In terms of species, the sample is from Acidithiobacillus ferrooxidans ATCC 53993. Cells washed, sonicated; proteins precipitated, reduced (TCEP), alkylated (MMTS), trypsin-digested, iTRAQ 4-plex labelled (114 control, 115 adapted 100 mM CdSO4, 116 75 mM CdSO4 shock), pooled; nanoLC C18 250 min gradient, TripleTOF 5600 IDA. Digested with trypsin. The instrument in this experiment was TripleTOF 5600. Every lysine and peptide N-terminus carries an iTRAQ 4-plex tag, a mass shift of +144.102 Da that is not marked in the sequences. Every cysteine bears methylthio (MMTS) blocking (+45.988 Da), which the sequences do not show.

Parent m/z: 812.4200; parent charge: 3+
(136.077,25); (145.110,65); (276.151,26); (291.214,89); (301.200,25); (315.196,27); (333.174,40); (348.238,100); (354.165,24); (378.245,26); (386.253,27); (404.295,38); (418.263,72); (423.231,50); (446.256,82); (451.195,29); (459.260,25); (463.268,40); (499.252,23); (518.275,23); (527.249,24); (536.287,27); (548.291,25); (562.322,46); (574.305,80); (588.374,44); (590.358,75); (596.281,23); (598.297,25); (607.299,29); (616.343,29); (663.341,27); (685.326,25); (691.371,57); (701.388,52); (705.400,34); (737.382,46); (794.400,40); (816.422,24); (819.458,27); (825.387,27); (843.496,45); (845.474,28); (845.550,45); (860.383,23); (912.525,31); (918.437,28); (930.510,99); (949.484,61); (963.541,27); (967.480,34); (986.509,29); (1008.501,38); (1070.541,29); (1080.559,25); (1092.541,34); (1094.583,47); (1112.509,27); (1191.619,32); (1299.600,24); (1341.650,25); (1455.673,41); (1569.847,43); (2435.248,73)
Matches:
1. MGIQYETLFNMKEVDGK (99%)
Monoisotopic mass: 2434.2602 Da | Intensity explained: 41% | Bonds covered: 14 of 16 | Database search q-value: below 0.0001 | Taxon: Acidithiobacillus ferrooxidans | Order taken from the database: F9-N10, M11-K12
Explained peaks:
  136.077 Y immonium
  145.110 whole tag
  276.151 b1
  291.214 y1
  333.174 b2
  348.238 y2
  418.263 a3
  446.256 b3
  463.268 y3
  562.322 y4
  574.305 b4
  616.343 int KEVD
  691.371 y5
  737.382 b5
  967.480 b7
  986.509 y14-H2O++
  1080.559 b8
  1191.619 y8-NH3
  1341.650 b10
  1455.673 b11-NH3
  1569.847 y11